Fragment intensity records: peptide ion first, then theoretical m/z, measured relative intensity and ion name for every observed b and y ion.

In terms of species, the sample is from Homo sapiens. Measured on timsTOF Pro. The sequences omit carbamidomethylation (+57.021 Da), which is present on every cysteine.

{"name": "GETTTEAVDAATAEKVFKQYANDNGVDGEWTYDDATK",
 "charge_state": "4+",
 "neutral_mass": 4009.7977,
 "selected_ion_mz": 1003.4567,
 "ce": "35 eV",
 "data": [[288.1190,44,"b3"],[389.1667,54,"b4"],[434.2245,38,"y4"],[490.2144,100,"b5"],[500.2245,49,"y8^2"],[549.2515,94,"y5"],[593.2566,39,"y10^2"],[619.2570,16,"b6"],[650.7700,45,"y11^2"],[690.2941,66,"b7"],[712.3148,20,"y6"],[728.8150,67,"y13^2"],[787.8809,18,"b16^2"],[789.3625,40,"b8"],[813.3625,63,"y7"],[904.3894,42,"b9"],[999.4418,34,"y8"],[1081.4509,37,"y19^2"],[1128.4844,22,"y9"],[1185.5059,49,"y10"],[1300.5328,45,"y11"]]}

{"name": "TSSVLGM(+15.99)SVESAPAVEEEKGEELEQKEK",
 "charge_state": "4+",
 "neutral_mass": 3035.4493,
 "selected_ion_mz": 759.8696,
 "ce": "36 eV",
 "data": [[375.1874,90,"b4"],[488.2715,77,"b5"],[532.3090,43,"y4"],[774.4356,43,"y6"],[779.3604,73,"b8"],[802.8861,74,"y13^2"],[852.4203,19,"y14^2"],[936.4653,81,"y16^2"],[971.9838,83,"y17^2"],[1015.4999,100,"y18^2"],[1089.5422,20,"y9"]]}

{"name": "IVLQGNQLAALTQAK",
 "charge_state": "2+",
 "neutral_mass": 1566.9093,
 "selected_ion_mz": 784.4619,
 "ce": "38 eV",
 "data": [[213.1598,53,"b2"],[326.2438,62,"b3"],[346.2085,51,"y3"],[447.2562,100,"y4"],[454.3024,46,"b4"],[511.3239,81,"b5"],[560.3402,68,"y5"],[625.3668,40,"b6"],[631.3774,40,"y6"],[702.4145,96,"y7"],[753.4254,55,"b7"],[815.4985,49,"y8"],[866.5094,53,"b8"],[937.5466,45,"b9"],[943.5571,83,"y9"],[1008.5837,32,"b10"],[1057.6000,57,"y10"],[1114.6215,22,"y11"],[1121.6677,31,"b11"],[1242.6801,49,"y12"],[1355.7642,34,"y13"]]}

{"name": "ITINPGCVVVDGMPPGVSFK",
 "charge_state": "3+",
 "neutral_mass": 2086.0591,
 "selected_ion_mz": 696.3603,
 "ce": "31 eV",
 "data": [[366.2080,80,"y7^2"],[381.2133,71,"y3"],[460.2390,48,"y9^2"],[539.3188,78,"b5"],[634.3559,73,"y6"],[666.3550,45,"y13^2"],[731.4086,72,"y7"],[756.3709,100,"b7"],[823.4075,72,"y16^2"],[855.4393,48,"b8"],[862.4492,78,"y8"],[880.4290,69,"y17^2"],[919.4706,81,"y9"],[954.5077,9,"b9"],[1034.4976,35,"y10"]]}

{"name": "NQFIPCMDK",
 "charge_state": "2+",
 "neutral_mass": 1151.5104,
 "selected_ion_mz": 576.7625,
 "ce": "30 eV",
 "data": [[243.1088,33,"b2"],[262.1397,37,"y2"],[390.1772,46,"b3"],[393.1802,24,"y3"],[553.2109,32,"y4"],[600.3140,15,"b5"],[650.2637,100,"y5"],[763.3477,35,"y6"],[910.4161,22,"y7"],[1006.4121,19,"b8"]]}

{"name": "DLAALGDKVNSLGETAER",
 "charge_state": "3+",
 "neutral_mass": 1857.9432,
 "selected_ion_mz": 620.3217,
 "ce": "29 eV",
 "data": [[300.1554,46,"b3"],[375.1987,56,"y3"],[602.3200,100,"y11^2"],[605.2889,31,"y5"],[662.3104,81,"y6"],[688.3442,84,"y13^2"],[744.8863,45,"y14^2"],[780.4048,55,"y15^2"],[862.4265,78,"y8"],[976.4694,7,"y9"],[997.5313,30,"b10"]]}

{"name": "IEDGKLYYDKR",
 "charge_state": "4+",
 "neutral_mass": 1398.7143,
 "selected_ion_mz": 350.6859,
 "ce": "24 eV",
 "data": [[303.2139,100,"y2"],[328.6843,43,"b6^2"],[372.6874,77,"y5^2"],[418.2408,41,"y3"],[429.2294,46,"y6^2"],[581.3042,49,"y4"],[744.3675,13,"y5"],[857.4516,58,"y6"]]}

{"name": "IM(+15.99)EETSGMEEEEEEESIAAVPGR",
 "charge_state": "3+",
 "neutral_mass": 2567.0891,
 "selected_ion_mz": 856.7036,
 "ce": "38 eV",
 "data": [[329.1932,63,"y3"],[390.1693,58,"b3"],[428.2616,35,"y4"],[499.2987,39,"y5"],[519.2119,52,"b4"],[570.3358,100,"y6"],[620.2596,52,"b5"],[683.4199,22,"y7"],[707.2916,36,"b6"],[764.3131,26,"b7"],[770.4519,39,"y8"],[895.3536,47,"b8"],[899.4945,14,"y9"],[1024.3961,30,"b9"],[1028.5371,14,"y10"],[1153.4387,32,"b10"],[1157.5797,30,"y11"],[1286.6223,29,"y12"],[1411.5239,5,"b12"]]}